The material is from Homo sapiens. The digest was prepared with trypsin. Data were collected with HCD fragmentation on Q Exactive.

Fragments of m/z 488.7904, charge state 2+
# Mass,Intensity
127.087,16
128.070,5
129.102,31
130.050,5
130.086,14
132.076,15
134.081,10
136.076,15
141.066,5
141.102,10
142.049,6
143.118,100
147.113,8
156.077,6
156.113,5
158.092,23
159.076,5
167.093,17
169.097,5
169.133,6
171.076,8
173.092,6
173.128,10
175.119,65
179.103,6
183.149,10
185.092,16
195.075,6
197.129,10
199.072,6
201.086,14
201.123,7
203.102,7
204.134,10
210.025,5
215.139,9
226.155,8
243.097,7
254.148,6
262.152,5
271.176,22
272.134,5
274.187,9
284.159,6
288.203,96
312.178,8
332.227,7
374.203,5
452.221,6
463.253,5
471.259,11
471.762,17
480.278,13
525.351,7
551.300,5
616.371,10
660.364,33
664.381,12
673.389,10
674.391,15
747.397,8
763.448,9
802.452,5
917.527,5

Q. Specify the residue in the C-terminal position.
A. Arginine, symbol R.

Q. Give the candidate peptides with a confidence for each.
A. {"(+57.02)-RVLVYGGR": "85%", "anything else": "15%"}

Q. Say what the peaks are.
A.
- 136.076: Imm-Y
- 158.092: y1-17
- 175.119: y1
- 272.134: y3-17
- 452.221: y4
- 480.278: precursor-17(2+)
- 525.351: b4
- 551.300: y5
- 664.381: y6
- 763.448: y7
- 802.452: b7

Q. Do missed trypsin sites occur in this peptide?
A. Number missed: 1, directly after R1.

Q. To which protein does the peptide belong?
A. Dihydropteridine reductase (QDPR, P09417), residues 12 to 19.

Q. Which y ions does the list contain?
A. y1, y4, y5, y6 and y7.

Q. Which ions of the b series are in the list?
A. b4 and b7.